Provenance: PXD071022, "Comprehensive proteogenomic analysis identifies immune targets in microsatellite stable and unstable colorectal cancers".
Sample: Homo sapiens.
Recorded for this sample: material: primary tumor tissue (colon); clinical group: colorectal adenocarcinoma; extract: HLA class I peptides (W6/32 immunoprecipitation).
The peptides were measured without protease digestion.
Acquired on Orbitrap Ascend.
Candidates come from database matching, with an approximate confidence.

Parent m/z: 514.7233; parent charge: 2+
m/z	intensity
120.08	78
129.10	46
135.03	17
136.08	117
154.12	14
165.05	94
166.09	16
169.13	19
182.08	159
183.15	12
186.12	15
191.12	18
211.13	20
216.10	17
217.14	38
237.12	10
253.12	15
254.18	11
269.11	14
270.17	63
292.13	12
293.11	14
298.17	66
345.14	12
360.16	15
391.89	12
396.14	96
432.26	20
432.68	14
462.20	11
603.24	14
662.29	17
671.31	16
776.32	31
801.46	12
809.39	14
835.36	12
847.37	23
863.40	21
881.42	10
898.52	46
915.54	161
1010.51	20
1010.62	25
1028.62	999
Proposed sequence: IMDSSQNAY - 99%
Modified residues: none
Formula: C42H65N11O17S
Calculated monoisotopic mass: 1027.4281 Da
Mass error: +3.9 ppm
Matched intensity: 17%
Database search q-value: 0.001
Marked peaks: immonium Y = 136.08, y1 = 182.08, a2 = 217.14, y2 = 253.12, b3 = 360.16, b6 = 662.29, b7 = 776.32, b8 = 847.37